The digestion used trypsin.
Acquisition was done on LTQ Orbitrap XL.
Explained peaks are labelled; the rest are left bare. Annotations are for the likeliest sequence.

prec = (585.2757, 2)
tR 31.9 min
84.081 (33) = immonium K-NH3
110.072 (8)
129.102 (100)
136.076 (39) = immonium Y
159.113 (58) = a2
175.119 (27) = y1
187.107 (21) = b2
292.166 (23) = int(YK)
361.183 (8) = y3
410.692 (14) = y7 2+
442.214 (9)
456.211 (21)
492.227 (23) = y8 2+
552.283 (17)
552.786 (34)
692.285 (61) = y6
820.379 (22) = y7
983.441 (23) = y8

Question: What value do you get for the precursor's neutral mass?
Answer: Evaluating 2 × (m/z − 1.00728) gives 1168.537 Da.

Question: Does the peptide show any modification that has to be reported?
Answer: Negative.

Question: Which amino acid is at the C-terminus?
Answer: Arginine, R.

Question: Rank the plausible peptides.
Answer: SVYKTDDADR
Confidence in the match: high
Other candidates: n/a

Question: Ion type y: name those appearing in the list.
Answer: y1, y3, y6, y7 and y8.

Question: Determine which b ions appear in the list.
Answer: b2.

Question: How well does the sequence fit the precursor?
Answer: The calculated m/z comes out at 585.2753, for an error of +0.7 ppm.

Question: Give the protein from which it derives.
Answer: Phosphoribosylaminoimidazole-succinocarboxamide synthase (purC, Q88NG9), residues 14 to 23.